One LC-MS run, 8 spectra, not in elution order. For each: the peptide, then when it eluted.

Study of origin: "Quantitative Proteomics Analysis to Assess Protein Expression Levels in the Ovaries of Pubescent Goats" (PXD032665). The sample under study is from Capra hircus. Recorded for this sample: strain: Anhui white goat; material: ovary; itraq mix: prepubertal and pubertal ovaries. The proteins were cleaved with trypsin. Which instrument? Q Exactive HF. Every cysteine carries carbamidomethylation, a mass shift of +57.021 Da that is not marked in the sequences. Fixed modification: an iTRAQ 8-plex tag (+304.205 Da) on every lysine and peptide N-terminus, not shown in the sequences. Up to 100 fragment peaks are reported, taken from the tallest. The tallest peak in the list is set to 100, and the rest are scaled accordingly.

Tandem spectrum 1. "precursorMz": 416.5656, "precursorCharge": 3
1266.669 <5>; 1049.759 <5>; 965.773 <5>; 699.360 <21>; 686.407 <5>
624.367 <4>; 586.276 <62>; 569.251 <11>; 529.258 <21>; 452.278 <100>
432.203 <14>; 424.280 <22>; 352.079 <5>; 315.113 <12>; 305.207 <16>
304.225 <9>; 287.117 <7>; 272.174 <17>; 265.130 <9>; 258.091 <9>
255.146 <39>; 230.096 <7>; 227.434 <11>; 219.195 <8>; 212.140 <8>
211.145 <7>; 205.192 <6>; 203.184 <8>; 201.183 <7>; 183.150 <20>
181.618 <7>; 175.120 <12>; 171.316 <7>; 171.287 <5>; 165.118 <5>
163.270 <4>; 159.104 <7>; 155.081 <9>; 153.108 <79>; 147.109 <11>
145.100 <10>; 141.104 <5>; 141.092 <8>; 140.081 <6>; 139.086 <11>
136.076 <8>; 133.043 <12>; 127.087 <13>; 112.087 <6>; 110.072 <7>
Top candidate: FPLGPCPR
Confidence: high
Other candidates: none
Annotation: 112.09 [imm R-NH3]; 127.09 [internal GP-CO]; 133.04 [imm C(cam)]; 155.08 [internal GP]; 175.12 [y1]; 183.15 [internal PL-CO]; 211.15 [internal PL]; 230.10 [internal PC-CO]; 255.15 [y2-NH3]; 258.09 [internal PC]; 265.13 [y4 2+]; 272.17 [y2]; 315.11 [internal GPC]; 424.28 [a1]; 432.20 [y3]; 452.28 [b1]; 529.26 [y4]; 569.25 [y5-NH3]; 586.28 [y5]; 699.36 [y6]
RT: 39.2 min

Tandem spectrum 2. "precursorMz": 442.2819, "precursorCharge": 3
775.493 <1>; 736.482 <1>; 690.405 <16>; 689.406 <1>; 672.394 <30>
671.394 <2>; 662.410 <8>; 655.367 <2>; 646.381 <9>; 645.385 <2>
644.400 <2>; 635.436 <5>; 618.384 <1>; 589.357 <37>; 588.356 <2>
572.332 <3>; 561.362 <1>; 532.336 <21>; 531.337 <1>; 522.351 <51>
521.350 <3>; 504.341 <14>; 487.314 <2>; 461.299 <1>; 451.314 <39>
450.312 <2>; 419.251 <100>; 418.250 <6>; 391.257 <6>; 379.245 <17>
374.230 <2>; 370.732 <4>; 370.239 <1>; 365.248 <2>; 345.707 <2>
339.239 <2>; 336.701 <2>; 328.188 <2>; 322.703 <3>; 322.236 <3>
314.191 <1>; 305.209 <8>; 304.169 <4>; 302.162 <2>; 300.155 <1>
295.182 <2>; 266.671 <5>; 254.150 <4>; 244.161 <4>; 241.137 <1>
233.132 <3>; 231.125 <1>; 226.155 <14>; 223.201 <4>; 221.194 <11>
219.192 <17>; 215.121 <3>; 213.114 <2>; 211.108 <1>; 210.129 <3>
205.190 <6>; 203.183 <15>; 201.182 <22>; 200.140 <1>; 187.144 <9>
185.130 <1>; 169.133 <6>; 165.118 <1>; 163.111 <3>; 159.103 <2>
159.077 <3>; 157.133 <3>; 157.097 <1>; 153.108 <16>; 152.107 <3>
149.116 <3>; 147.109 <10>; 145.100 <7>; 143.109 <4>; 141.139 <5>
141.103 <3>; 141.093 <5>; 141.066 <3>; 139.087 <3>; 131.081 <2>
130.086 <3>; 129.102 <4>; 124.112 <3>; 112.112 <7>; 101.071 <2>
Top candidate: NLGTIAK
Confidence: high
Other candidates: none
Annotation: 131.08 [internal GT-CO]; 141.07 [internal GT-H2O]; 159.08 [internal GT]; 305.21 [intact tag]; 391.26 [a1]; 419.25 [b1]; 451.31 [y1]; 504.34 [a2]; 522.35 [y2]; 532.34 [b2]; 561.36 [a3]; 572.33 [b3-NH3]; 589.36 [b3]; 635.44 [y3]; 662.41 [a4]; 672.39 [b4-H2O]; 690.41 [b4]; 736.48 [y4]; 775.49 [y5-H2O]
RT: 32.0 min

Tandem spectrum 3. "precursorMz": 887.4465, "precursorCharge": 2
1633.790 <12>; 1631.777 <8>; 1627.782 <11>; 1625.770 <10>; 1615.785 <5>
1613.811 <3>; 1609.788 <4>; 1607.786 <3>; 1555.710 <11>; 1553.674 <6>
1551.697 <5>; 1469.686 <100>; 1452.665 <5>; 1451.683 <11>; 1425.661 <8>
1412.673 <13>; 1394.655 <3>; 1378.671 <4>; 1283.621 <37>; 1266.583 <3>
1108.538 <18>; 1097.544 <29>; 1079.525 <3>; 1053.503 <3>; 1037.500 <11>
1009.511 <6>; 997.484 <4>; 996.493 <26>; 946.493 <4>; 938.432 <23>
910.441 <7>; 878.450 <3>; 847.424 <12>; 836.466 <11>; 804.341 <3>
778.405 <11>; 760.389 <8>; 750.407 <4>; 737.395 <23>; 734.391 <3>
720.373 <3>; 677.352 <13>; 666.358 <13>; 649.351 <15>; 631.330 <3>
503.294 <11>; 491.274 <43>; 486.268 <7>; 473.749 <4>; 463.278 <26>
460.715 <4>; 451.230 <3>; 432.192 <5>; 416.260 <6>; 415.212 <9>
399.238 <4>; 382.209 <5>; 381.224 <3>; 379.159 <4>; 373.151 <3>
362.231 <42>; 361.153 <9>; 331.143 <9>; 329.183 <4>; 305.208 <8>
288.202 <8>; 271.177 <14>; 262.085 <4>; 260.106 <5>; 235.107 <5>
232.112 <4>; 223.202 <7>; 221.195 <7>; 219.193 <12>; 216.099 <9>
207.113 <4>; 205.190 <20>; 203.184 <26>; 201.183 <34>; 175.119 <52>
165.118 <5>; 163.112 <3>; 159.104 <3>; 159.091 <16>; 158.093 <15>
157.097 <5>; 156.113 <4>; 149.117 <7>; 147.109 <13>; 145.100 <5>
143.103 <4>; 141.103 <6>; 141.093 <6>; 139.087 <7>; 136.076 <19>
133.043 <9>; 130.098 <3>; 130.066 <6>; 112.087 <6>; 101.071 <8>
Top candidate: GEWTCVAYSQLR
Confidence: high
Other candidates: none
Annotation: 101.07 [imm Q]; 112.09 [imm R-NH3]; 133.04 [imm C(cam)]; 136.08 [imm Y]; 158.09 [y1-NH3]; 159.09 [imm W]; 175.12 [y1]; 207.11 [internal AY-CO]; 216.10 [internal SQ]; 232.11 [internal CV-CO]; 235.11 [internal AY]; 260.11 [internal CV]; 262.09 [internal TC]; 271.18 [y2-NH3]; 288.20 [y2]; 329.18 [internal SQL]; 331.14 [internal CVA]; 361.15 [internal TCV]; 362.23 [b1]; 379.16 [internal YSQ]; 399.24 [y3-NH3]; 416.26 [y3]; 432.19 [internal TCVA]; 463.28 [a2]; 486.27 [y4-NH3]; 491.27 [b2]; 503.29 [y4]; 666.36 [y5]; 677.35 [b3]; 720.37 [y6-NH3]; 737.40 [y6]; 750.41 [a4]; 760.39 [b4-H2O]; 778.41 [b4]; 836.47 [y7]; 878.45 [parent-H2O 2+]; 910.44 [a5]; 938.43 [b5]; 996.49 [y8]; 1009.51 [a6]; 1037.50 [b6]; 1079.53 [y9-H2O]; 1097.54 [y9]; 1108.54 [b7]; 1266.58 [y10-NH3]; 1283.62 [y10]; 1394.66 [y11-H2O]; 1412.67 [y11]; 1469.69 [b10-NH3]
RT: 43.5 min

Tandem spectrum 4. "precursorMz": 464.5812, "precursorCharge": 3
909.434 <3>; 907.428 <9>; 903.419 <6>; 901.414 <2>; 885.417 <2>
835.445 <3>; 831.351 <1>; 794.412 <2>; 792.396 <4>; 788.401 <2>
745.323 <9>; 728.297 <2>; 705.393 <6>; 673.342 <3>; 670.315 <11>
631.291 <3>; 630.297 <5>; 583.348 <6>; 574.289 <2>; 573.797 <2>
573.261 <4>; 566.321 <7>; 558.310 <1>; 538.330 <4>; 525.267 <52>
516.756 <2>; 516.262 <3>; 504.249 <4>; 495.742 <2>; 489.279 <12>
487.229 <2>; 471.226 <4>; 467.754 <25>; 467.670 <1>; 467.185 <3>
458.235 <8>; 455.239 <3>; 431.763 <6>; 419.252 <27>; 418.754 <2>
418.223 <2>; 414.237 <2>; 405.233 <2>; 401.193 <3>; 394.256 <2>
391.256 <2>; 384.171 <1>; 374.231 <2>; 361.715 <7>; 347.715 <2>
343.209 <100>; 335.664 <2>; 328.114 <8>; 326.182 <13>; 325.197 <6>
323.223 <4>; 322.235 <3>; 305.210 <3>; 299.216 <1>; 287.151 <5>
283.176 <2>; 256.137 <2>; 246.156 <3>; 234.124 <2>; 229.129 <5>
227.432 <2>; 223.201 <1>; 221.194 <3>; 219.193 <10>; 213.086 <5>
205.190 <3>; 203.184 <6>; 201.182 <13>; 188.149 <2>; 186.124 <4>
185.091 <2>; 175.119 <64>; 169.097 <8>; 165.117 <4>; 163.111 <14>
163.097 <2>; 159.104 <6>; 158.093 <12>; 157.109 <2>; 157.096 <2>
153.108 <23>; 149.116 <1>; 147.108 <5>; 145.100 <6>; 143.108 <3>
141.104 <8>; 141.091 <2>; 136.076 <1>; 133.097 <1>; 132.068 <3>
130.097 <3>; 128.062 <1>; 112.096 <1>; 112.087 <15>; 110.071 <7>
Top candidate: NFRPDDPAR
Confidence: high
Other candidates: none
Annotation: 112.09 [imm R-NH3]; 157.11 [y1-H2O]; 158.09 [y1-NH3]; 169.10 [internal PA]; 175.12 [y1]; 185.09 [internal PD-CO]; 213.09 [internal PD]; 229.13 [y2-NH3]; 246.16 [y2]; 305.21 [intact tag]; 325.20 [y3-H2O]; 326.18 [y3-NH3]; 328.11 [internal PDD]; 335.66 [y6 2+]; 343.21 [y3]; 361.72 [b3 2+]; 391.26 [a1]; 419.25 [b1]; 458.24 [y4]; 467.75 [b5 2+]; 516.26 [b6-H2O 2+]; 516.76 [b6-NH3 2+]; 525.27 [b6 2+]; 538.33 [a2]; 566.32 [b2]; 573.26 [y5]; 573.80 [b7 2+]; 670.32 [y6]; 705.39 [b3-NH3]
RT: 22.5 min

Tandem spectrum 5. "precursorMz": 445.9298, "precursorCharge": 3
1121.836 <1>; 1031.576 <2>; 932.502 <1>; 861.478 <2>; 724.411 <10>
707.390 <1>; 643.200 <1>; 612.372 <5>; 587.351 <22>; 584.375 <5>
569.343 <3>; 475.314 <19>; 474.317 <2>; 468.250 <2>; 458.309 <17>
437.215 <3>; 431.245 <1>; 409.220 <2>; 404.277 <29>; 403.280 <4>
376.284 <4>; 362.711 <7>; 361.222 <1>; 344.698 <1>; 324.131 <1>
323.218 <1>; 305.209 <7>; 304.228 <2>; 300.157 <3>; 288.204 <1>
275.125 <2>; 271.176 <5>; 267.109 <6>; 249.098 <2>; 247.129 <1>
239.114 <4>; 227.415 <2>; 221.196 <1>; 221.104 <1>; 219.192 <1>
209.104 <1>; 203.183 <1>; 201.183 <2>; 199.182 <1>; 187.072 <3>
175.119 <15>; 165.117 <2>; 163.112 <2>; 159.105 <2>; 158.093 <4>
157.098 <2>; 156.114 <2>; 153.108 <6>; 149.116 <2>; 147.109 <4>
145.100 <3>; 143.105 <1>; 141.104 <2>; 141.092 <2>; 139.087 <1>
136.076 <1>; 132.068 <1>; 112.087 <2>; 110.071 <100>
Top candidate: VAHHEGLIR
Confidence: high
Other candidates: none
Annotation: 110.07 [imm H]; 112.09 [imm R-NH3]; 158.09 [y1-NH3]; 175.12 [y1]; 187.07 [internal EG]; 209.10 [internal AH]; 239.11 [internal HE-CO]; 247.13 [internal HH-CO]; 249.10 [internal HE-H2O]; 267.11 [internal HE]; 271.18 [y2-NH3]; 275.13 [internal HH]; 288.20 [y2]; 300.16 [internal EGL]; 324.13 [internal HEG]; 362.71 [y6 2+]; 376.28 [a1]; 404.28 [b1]; 431.25 [y7 2+]; 437.22 [internal HEGL]; 458.31 [y4]; 468.25 [b6 2+]; 475.31 [b2]; 569.34 [y5-H2O]; 584.38 [a3]; 587.35 [y5]; 612.37 [b3]; 707.39 [y6-NH3]; 724.41 [y6]; 861.48 [y7]; 932.50 [y8]
RT: 22.4 min

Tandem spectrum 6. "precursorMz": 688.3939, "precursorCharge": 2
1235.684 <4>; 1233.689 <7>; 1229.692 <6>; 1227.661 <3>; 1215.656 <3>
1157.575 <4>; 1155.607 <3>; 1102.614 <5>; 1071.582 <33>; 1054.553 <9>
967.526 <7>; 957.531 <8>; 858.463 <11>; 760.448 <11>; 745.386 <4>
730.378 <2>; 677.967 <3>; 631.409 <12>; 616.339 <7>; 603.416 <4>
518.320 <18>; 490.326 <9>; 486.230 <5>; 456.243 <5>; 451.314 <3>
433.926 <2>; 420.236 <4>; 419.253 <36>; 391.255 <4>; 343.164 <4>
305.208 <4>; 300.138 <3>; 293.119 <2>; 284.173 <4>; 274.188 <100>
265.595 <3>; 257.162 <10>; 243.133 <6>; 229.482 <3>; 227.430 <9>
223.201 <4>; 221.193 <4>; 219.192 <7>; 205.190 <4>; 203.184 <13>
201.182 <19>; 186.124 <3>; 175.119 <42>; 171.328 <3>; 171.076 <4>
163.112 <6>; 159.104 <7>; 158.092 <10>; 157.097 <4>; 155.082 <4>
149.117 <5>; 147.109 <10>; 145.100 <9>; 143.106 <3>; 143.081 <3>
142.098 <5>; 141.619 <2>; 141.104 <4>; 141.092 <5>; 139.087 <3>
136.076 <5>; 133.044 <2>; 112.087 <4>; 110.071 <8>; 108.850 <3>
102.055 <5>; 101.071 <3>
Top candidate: NVLELNDVR
Confidence: high
Other candidates: none
Annotation: 102.06 [imm E]; 112.09 [imm R-NH3]; 158.09 [y1-NH3]; 175.12 [y1]; 243.13 [internal LE]; 257.16 [y2-NH3]; 274.19 [y2]; 391.26 [a1]; 419.25 [b1]; 486.23 [y4-NH3]; 490.33 [a2]; 518.32 [b2]; 603.42 [a3]; 616.34 [y5]; 631.41 [b3]; 745.39 [y6]; 760.45 [b4]; 858.46 [y7]; 957.53 [y8]; 1102.61 [b7]
RT: 39.1 min

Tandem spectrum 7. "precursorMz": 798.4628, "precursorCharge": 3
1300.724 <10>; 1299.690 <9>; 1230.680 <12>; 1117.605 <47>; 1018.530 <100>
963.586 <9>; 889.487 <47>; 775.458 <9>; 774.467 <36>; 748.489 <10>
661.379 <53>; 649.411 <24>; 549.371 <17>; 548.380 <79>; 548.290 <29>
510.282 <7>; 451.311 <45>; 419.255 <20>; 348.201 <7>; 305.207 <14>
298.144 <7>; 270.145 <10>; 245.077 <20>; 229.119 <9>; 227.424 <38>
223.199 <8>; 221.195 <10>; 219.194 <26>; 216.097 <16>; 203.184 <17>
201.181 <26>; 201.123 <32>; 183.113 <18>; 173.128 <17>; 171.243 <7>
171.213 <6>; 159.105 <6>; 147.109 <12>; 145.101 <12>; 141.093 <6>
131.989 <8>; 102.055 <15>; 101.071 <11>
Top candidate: NEILDEVISLSQVTPK
Confidence: high
Other candidates: none
Annotation: 101.07 [imm Q]; 102.06 [imm E]; 173.13 [internal IS-CO]; 183.11 [internal IS-H2O]; 201.12 [internal IS]; 216.10 [internal SQ]; 229.12 [internal LD]; 245.08 [internal DE]; 419.26 [b1]; 451.31 [y1]; 548.29 [b2]; 548.38 [y2]; 649.41 [y3]; 661.38 [b3]; 748.49 [y4]; 774.47 [b4]; 889.49 [b5]; 963.59 [y6]; 1018.53 [b6]; 1117.61 [b7]; 1230.68 [b8]; 1299.69 [b9-H2O]
RT: 58.6 min

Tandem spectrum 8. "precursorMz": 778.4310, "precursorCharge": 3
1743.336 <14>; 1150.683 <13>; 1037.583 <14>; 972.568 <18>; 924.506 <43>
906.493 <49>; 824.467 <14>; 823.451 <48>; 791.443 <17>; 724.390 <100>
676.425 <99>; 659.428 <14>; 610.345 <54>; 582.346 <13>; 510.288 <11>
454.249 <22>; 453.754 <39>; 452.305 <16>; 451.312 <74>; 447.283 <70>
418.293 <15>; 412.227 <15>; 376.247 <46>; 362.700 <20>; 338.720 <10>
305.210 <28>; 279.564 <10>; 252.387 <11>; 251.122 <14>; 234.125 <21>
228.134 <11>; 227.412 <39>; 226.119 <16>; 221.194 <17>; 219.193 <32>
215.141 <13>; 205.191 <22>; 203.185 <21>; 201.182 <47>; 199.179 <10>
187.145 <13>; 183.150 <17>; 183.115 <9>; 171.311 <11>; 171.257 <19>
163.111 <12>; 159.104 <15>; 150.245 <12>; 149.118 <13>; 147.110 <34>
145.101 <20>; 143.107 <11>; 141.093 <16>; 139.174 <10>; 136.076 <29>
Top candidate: AAYNVTLLNFMDPQK
Confidence: high
Other candidates: none
Annotation: 136.08 [imm Y]; 226.12 [internal PQ]; 228.13 [internal LN]; 305.21 [intact tag]; 338.72 [y3 2+]; 376.25 [b1]; 447.28 [b2]; 451.31 [y1]; 582.35 [a3]; 610.35 [b3]; 676.43 [y3]; 724.39 [b4]; 791.44 [y4]; 823.45 [b5]; 906.49 [b6-H2O]; 924.51 [b6]; 1037.58 [b7]; 1150.68 [b8]
RT: 56.5 min